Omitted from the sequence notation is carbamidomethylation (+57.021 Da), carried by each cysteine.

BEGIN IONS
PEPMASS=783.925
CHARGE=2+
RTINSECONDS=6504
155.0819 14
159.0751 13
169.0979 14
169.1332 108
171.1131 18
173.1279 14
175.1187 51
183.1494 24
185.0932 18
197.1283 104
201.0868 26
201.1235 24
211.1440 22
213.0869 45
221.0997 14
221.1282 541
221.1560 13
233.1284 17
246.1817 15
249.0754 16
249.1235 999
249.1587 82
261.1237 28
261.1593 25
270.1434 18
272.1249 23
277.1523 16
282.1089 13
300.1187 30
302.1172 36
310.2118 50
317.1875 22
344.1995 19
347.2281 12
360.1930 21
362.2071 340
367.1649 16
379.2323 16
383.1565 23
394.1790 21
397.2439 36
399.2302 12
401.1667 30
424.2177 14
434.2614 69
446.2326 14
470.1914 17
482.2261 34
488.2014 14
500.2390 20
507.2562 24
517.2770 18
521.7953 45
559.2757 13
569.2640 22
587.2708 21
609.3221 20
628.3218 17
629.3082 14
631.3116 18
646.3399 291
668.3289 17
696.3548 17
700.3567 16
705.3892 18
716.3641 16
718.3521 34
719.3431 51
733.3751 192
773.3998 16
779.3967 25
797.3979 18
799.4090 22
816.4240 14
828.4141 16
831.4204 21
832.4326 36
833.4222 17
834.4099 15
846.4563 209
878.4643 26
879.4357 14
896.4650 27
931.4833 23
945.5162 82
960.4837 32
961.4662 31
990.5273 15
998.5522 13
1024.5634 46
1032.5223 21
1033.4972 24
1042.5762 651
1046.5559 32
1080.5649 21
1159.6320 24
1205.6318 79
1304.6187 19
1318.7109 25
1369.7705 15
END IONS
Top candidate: TFLYPVLSPDSTVK, 99%
Formula: C74H115N15O22
Calculated monoisotopic mass: 1565.8341 Da
Backbone bonds with an ion: 10 of 13
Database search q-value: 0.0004
From protein: Thiol:disulfide interchange protein (dsbC, Q1LIG4)
Precursor neutral mass: 1565.835 Da
Termini: one end was not made by the enzyme
Annotation: 169.13: int PV-CO; 173.13: int LS-CO; 185.09: int SP; 197.13: int PV; 201.12: int LS; 213.09: int PD; 221.13: a2; 233.13: int YP-CO; 246.18: y2; 249.12: b2; 249.16: int LY-CO; 261.12: int YP; 261.16: int FL; 277.15: int LY; 282.11: int SPD-H2O; 300.12: int SPD; 310.21: int PVL; 344.20: b3-H2O; 347.23: y3; 360.19: int YPV; 362.21: b3; 397.24: int PVLS; 401.17: int PDST; 434.26: y4; 507.26: b4-H2O; 521.80: y10(2+); 609.32: int PVLSPD; 628.32: y6-H2O; 629.31: y6-NH3; 646.34: y6; 733.38: y7; 846.46: y8; 945.52: y9; 1024.56: y10-H2O; 1042.58: y10; 1205.63: y11; 1318.71: y12

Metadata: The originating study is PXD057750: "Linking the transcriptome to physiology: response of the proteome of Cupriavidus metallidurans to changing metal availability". Sampled organism(s): Cupriavidus metallidurans CH34. The sample: medium: Tris-buffered mineral salt medium with sodium gluconate. For digestion, trypsin was used. Precursors were fragmented using HCD; instrument: Orbitrap Exploris 480.